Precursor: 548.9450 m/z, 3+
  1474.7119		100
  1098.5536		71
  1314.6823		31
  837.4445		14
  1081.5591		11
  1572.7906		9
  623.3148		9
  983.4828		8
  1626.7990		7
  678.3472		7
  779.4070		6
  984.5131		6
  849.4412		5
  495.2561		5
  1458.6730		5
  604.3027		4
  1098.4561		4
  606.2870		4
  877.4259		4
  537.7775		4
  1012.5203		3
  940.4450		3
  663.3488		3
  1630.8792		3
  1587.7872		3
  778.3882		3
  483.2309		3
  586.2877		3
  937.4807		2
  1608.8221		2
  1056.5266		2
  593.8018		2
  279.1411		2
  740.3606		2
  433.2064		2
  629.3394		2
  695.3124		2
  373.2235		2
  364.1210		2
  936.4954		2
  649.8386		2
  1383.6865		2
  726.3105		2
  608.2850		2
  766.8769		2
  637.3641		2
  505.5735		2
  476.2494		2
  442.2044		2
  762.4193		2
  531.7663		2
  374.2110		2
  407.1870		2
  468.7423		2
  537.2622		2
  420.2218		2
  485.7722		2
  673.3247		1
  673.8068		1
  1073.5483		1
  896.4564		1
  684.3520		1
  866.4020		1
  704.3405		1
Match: GLC(cam)GAIHSSVAK(cm)QMK
Estimated confidence: fair, 70%
Lower-ranked matches: n/a
Explained peaks:
  1474.7119		100 y13
  1098.5536		71 unassigned
  1314.6823		31 y12
  837.4445		14 unassigned
  1081.5591		11 unassigned
  1572.7906		9 unassigned
  623.3148		9 unassigned
  983.4828		8 unassigned
  1626.7990		7 unassigned
  678.3472		7 unassigned
  779.4070		6 unassigned
  984.5131		6 unassigned
  849.4412		5 y7
  495.2561		5 unassigned
  1458.6730		5 unassigned
  604.3027		4 unassigned
  1098.4561		4 unassigned
  606.2870		4 unassigned
  877.4259		4 unassigned
  537.7775		4 unassigned
  1012.5203		3 unassigned
  940.4450		3 unassigned
  663.3488		3 y5
  1630.8792		3 unassigned
  1587.7872		3 y14
  778.3882		3 unassigned
  483.2309		3 unassigned
  586.2877		3 unassigned
  937.4807		2 unassigned
  1608.8221		2 unassigned
  1056.5266		2 y9-NH3
  593.8018		2 unassigned
  279.1411		2 unassigned
  740.3606		2 unassigned
  433.2064		2 b9-H2O 2+
  629.3394		2 y11 2+
  695.3124		2 unassigned
  373.2235		2 unassigned
  364.1210		2 unassigned
  936.4954		2 y8
  649.8386		2 unassigned
  1383.6865		2 unassigned
  726.3105		2 unassigned
  608.2850		2 unassigned
  766.8769		2 unassigned
  637.3641		2 unassigned
  505.5735		2 unassigned
  476.2494		2 unassigned
  442.2044		2 b9 2+
  762.4193		2 y6
  531.7663		2 unassigned
  374.2110		2 unassigned
  407.1870		2 unassigned
  468.7423		2 y8 2+
  537.2622		2 unassigned
  420.2218		2 unassigned
  485.7722		2 unassigned
  673.3247		1 unassigned
  673.8068		1 unassigned
  1073.5483		1 y9
  896.4564		1 unassigned
  684.3520		1 b13 2+
  866.4020		1 unassigned
  704.3405		1 unassigned

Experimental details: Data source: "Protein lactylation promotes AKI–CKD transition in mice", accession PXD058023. Sample origin: Mus musculus. Sample details: material: kidney. Cleaved with trypsin. These spectra were measured on timsTOF Pro. Multiply charged fragments may be listed at their singly charged m/z, since the data were charge-deconvoluted.